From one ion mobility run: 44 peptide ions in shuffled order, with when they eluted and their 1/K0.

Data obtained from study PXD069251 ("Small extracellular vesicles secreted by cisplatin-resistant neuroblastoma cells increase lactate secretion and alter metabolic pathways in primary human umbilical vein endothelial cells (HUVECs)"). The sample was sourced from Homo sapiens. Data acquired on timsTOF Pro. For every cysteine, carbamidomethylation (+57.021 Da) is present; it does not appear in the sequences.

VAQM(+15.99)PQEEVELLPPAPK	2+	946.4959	33.6	1.128
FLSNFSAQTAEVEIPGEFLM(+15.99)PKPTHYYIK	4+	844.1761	45.7	1.043
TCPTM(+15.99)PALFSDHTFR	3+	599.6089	29.4	0.881
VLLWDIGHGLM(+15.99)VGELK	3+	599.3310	48.0	0.875
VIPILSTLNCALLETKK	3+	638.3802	51.2	0.898
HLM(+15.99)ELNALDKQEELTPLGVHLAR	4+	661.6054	34.4	0.955
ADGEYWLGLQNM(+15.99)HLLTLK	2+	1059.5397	44.0	1.277
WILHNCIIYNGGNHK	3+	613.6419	26.0	0.866
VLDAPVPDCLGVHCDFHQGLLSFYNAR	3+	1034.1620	45.6	1.051
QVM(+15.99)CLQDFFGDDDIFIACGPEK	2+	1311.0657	53.2	1.307
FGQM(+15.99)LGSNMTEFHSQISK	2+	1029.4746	28.3	1.187
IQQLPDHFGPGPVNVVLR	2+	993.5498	38.6	1.192
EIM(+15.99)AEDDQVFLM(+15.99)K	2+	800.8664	29.5	1.034
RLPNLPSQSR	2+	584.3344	15.5	0.895
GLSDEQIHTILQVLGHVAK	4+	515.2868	49.7	0.814
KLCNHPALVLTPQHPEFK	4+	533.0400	23.0	0.873
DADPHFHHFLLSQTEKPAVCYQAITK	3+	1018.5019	30.3	1.058
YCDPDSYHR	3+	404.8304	10.3	0.741
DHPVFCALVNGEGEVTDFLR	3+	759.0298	50.1	0.904
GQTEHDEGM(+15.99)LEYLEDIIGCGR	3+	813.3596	45.4	1.013
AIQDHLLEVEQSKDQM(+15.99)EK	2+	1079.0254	21.8	1.303
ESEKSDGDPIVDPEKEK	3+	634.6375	13.1	0.889
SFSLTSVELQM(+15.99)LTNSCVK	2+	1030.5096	44.6	1.290
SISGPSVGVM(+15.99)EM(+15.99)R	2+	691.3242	18.7	0.953
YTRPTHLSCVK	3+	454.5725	10.0	0.812
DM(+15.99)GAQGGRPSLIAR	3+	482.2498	15.1	0.817
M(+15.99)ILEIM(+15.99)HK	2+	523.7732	15.3	0.863
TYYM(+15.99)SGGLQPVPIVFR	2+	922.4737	43.3	1.115
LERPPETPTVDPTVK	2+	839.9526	18.5	1.056
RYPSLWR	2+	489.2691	21.4	0.842
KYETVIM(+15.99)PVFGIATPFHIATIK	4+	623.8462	47.3	0.920
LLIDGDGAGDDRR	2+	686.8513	18.0	0.970
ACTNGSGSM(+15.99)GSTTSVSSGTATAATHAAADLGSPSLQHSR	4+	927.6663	26.3	1.122
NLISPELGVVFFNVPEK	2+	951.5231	55.2	1.138
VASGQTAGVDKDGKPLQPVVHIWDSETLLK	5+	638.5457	38.1	0.972
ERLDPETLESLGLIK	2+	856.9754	42.4	1.110
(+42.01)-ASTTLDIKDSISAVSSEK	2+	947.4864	33.6	1.182
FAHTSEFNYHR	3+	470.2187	13.0	0.765
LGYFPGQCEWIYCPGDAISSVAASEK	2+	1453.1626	51.4	1.394
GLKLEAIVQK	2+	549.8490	24.4	0.892
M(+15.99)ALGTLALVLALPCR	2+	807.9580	53.9	1.149
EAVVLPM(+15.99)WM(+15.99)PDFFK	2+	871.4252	51.5	1.075
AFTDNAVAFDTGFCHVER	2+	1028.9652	35.1	1.196
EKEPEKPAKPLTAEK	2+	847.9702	9.2	1.068